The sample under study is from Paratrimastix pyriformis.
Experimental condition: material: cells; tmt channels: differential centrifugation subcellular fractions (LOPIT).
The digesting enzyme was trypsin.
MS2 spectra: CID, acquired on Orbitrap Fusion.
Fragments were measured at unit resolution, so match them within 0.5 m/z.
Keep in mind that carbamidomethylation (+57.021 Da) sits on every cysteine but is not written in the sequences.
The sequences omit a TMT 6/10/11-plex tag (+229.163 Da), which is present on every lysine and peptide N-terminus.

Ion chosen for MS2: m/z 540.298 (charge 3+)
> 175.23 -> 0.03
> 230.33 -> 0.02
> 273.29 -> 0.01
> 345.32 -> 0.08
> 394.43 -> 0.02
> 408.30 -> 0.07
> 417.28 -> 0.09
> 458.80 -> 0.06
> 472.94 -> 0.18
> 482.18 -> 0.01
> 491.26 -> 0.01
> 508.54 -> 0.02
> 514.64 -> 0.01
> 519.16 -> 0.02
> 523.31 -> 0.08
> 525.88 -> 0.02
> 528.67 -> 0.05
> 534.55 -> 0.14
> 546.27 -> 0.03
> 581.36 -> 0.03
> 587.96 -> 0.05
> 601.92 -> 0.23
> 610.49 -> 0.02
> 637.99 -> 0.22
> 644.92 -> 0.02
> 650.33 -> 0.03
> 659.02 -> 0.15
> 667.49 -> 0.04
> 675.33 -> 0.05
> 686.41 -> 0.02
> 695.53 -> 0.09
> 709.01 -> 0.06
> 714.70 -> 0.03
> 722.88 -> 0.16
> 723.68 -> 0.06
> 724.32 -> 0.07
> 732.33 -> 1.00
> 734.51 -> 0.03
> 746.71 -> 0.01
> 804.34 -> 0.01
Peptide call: DLKEEENQR [99%]
Modifications: only the fixed ones; Molecular formula: C62[13C]8H117N17[15N]2O24; Explained intensity: 43%; Bonds covered: 8 of 8; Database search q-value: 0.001; Protein match: Serine/arginine repetitive matrix protein 2 (PAPYR_6153, A0ABQ8UJS0); Residues: 116-124; Protein's organism: Paratrimastix pyriformis; Residues whose order the peaks leave open: none
Fragment ions: y1 175.23, b1 345.32, b3++ 408.30, y3 417.28, b4++ 472.94, p-H2O+++ 534.55, y4 546.27, y7++ 581.36, b6++ 601.92, y8++ 637.99, b7++ 659.02, y5 675.33, b8++ 722.88